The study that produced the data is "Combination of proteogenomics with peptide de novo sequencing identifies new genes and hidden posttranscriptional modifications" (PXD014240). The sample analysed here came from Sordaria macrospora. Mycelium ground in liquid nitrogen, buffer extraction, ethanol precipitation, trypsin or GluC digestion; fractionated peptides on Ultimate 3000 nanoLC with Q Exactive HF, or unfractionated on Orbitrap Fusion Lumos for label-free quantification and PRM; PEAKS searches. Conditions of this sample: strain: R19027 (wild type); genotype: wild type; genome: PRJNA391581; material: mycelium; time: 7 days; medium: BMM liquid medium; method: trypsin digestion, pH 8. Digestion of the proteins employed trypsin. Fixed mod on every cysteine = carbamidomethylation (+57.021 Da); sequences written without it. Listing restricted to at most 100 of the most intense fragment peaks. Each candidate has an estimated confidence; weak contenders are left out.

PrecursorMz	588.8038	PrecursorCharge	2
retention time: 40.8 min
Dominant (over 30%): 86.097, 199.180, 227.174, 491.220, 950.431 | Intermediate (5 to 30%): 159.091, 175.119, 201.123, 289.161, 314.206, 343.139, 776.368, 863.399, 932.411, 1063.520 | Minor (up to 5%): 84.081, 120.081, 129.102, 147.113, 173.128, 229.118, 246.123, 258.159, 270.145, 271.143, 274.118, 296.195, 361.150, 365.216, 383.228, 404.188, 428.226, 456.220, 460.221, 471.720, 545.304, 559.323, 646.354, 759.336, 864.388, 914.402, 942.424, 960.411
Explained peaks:
m/z 950.431: y9
m/z 86.097: Imm-L/I
m/z 199.180: a2
m/z 491.220: y5
m/z 227.174: b2
m/z 289.161: y3
m/z 863.399: y8
m/z 776.368: y7
m/z 201.123: int LS
m/z 1063.520: y10
m/z 159.091: Imm-W
m/z 343.139: int SSW-18
m/z 175.119: y1
m/z 932.411: y9-18
m/z 314.206: b3
m/z 361.150: int SSW
m/z 404.188: y4
m/z 274.118: int SW
m/z 296.195: b3-18
m/z 460.221: int SSWV
m/z 383.228: b4-18
m/z 173.128: int LS-28
m/z 246.123: int SW-28
m/z 759.336: y7-17
Best hit: ILSSWVSDGGR
Estimated probability: 99%
Mods: none; Chemical formula: C51H81N15O17; Theoretical neutral mass: 1175.5935 Da; Backbone bonds with an ion: 8 of 10; Protein match: AB hydrolase-1 domain-containing protein (SMACR_00561, A0A8S9A1V1); Species: Sordaria macrospora; Order taken from the database: W5-V6